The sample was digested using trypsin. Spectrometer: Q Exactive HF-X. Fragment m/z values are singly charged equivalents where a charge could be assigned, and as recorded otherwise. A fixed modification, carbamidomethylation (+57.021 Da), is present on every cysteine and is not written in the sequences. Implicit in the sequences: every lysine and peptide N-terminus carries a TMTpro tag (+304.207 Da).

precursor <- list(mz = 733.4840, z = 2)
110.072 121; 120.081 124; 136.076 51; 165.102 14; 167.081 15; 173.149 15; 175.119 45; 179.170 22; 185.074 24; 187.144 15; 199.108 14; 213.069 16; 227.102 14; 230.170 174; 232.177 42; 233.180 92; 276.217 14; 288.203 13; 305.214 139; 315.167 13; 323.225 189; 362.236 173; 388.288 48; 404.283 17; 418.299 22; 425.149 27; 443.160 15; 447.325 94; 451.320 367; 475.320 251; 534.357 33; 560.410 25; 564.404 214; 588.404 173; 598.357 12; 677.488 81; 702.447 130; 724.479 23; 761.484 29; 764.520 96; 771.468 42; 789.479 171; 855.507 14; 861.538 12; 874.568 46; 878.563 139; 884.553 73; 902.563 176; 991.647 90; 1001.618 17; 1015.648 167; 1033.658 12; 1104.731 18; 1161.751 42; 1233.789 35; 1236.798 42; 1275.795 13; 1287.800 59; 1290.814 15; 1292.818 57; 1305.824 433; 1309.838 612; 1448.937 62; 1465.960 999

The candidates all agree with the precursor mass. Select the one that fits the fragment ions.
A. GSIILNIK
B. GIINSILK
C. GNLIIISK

B

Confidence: 0.99
Ions assigned:
m/z 1465.960: parent
m/z 451.320: y(1)
m/z 475.320: b(2)
m/z 564.404: y(2)
m/z 902.563: b(6)
m/z 362.236: b(1)
m/z 588.404: b(3)
m/z 789.479: b(5)
m/z 1015.648: b(7)
m/z 305.214: intact tag
m/z 878.563: y(5)
m/z 702.447: b(4)
m/z 764.520: y(4)
m/z 447.325: a(2)
m/z 991.647: y(6)
m/z 677.488: y(3)
m/z 884.553: b(6)-H2O
m/z 874.568: a(6)
m/z 771.468: b(5)-H2O
m/z 761.484: a(5)
m/z 560.410: a(3)
m/z 724.479: parent-H2O²⁺
m/z 1104.731: y(7)
m/z 315.167: int(INS)
m/z 861.538: y(5)-NH3